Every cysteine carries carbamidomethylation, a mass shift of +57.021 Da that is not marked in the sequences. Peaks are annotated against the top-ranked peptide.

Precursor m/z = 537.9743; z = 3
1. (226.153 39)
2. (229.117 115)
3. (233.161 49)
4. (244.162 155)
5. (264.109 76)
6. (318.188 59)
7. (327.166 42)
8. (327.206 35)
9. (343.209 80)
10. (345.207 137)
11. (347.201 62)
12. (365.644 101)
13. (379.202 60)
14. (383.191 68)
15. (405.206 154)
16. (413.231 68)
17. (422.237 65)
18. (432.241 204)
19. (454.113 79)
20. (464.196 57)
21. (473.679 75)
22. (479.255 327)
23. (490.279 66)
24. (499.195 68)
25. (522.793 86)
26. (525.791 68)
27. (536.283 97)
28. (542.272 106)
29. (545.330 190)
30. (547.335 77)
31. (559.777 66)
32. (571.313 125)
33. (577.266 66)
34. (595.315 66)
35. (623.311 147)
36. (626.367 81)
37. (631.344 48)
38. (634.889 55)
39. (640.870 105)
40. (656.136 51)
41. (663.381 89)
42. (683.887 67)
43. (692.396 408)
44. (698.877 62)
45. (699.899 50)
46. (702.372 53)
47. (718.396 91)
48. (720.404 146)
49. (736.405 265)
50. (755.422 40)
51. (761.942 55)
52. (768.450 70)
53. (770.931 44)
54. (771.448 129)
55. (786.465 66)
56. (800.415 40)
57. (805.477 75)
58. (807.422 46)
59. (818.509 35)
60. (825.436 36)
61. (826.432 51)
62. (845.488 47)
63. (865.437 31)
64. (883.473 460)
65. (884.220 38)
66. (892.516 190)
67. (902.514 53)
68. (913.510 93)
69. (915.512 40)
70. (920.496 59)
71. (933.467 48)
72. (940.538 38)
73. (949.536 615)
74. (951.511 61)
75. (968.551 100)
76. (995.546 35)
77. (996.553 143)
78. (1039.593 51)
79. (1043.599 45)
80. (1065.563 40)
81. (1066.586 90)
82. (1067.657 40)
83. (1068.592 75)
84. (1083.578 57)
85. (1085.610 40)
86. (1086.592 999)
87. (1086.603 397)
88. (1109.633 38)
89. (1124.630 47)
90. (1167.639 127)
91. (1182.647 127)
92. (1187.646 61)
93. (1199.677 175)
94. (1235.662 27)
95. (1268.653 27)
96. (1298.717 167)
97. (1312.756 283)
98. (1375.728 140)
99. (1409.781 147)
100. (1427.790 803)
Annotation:
y10: 1086.592
y13: 1427.790
y9: 949.536
y6: 692.396
y12: 1312.756
y4: 432.241
y8: 892.516
y5: 545.330
y11: 1199.677
y2: 244.162
y13-H2O: 1409.781
b7: 720.404
y3: 345.207
y11-NH3: 1182.647
int LD: 229.117
b6: 663.381
y7: 805.477
y10-H2O: 1068.592
y14-H2O++: 761.942
b9-H2O: 902.514
b8: 807.422
y14++: 770.931
y2-H2O: 226.153
y3-H2O: 327.206
Candidates, best first:
* ALDLLHGSLFLSTPK (very high)
Modified residues: none | Molecular formula: C75H122N18O21 | Intensity explained: 45% | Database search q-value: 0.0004 | From protein: L-lactate dehydrogenase C chain (Ldhc, P00342) | Location: 62-76 | Specificity: one end was not made by the enzyme

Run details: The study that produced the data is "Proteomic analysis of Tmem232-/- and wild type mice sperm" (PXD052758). The material is from Mus musculus. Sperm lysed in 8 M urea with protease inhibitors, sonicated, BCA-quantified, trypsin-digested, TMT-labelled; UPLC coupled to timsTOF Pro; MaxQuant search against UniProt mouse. Sample details: material: sperm from caudal epididymis; time: 8 weeks old; multiplexed genotypes: Tmem232 knockout and wild type. The digesting enzyme was trypsin. The peptides were measured on timsTOF Pro. Note that fragments of known charge are reported as if singly charged.